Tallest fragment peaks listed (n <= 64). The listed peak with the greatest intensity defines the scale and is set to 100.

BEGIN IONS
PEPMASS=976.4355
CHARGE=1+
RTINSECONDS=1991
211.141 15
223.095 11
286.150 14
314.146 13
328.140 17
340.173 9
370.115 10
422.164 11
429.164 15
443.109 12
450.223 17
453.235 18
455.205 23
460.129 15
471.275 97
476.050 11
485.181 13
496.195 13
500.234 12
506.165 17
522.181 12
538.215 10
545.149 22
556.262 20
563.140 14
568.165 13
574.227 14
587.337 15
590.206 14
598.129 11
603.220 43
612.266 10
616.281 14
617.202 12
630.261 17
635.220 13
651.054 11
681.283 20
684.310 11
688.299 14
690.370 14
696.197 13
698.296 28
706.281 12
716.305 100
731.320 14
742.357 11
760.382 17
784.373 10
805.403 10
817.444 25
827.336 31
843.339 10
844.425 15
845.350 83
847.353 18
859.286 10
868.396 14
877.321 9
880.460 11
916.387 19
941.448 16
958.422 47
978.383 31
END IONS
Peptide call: SESSDPLEL
Est. probability: 95%
Alternative assignments: none
Modified residues: none
Monoisotopic mass: 975.4397 Da
Intensity explained: 40%
Bond coverage: 5 of 8
Residues whose order the peaks leave open: S1-E2, S3-D5
Assigned peaks: 455.205: int(DPLE), 471.275: y4, 506.165: b5, 603.220: b6, 698.296: b7-H2O, 716.305: b7, 742.357: y7-H2O, 760.382: y7, 827.336: b8-H2O, 845.350: b8, 958.422: parent-H2O

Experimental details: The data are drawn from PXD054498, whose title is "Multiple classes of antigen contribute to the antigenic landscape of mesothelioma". The sample is from Homo sapiens. Experimental condition: material: pleural effusion cells; clinical group: epithelioid malignant pleural mesothelioma; extract: HLA class I peptides (W6/32 immunoprecipitation). Digestion protocol: none (no protease). Instrument used: Bruker Daltonics timsTOF series.